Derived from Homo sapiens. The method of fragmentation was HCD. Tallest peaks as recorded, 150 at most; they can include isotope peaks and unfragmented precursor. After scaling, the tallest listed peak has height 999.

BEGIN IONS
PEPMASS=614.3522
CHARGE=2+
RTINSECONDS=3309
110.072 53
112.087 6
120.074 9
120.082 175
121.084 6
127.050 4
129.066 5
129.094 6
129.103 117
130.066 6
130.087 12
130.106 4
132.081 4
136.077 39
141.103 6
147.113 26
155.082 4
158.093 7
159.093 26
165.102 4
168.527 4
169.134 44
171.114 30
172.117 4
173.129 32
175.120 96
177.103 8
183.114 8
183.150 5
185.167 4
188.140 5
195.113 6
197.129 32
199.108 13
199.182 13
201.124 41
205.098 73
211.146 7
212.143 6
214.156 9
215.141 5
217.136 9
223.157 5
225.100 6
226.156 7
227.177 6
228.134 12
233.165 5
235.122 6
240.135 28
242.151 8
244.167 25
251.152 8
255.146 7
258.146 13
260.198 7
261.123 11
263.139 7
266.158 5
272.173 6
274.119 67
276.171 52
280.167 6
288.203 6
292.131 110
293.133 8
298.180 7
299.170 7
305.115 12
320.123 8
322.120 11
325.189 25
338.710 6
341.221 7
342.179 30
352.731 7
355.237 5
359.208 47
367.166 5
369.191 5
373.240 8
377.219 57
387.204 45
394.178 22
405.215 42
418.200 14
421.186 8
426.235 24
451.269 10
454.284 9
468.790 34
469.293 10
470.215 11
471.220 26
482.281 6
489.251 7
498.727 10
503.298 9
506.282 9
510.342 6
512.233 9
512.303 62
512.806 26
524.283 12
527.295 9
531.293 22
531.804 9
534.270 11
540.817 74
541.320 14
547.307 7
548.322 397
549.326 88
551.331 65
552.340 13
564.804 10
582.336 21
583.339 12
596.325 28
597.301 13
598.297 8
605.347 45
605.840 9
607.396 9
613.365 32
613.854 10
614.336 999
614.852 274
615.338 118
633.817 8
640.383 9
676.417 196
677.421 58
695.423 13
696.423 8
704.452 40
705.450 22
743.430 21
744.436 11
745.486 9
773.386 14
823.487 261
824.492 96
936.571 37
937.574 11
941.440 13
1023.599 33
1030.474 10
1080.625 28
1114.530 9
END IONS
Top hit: FGSLFKPYIR
Confidence: 99%
Calculated mass: 1226.6812 Da
Precursor error: +7.1 ppm
Matched intensity: 47%
Cleavages seen: 9 of 9
Order not shown by the fragments: none
Matched peaks: 112.09 is imm R-17, 120.08 is imm F, 121.08 is imm F isotope, 136.08 is imm Y, 158.09 is y1-17, 173.13 is int SL-28, 175.12 is y1, 177.10 is a2, 183.11 is int SL-18, 201.12 is int SL, 205.10 is b2, 226.16 is int KP, 240.14 is int GSL-18, 258.15 is int GSL, 261.12 is int PY, 274.12 is b3-18, 276.17 is int FK, 288.20 is y2, 292.13 is b3, 293.13 is b3 isotope, 338.71 is y5^2, 377.22 is a4, 387.20 is b4-18, 405.22 is b4, 451.27 is y3, 468.79 is y7^2, 469.29 is y7^2 isotope, 503.30 is y8-18^2, 512.30 is y8^2, 512.81 is y8^2 isotope, 527.30 is b9^2, 531.29 is y4-17, 534.27 is b5-18, 540.82 is y9^2, 541.32 is y9^2 isotope, 548.32 is y4, 549.33 is y4 isotope, 605.35 is precursor-18^2, 605.84 is precursor-17^2, 676.42 is y5, 677.42 is y5 isotope, 823.49 is y6, 824.49 is y6 isotope, 936.57 is y7, 937.57 is y7 isotope, 1023.60 is y8, 1080.63 is y9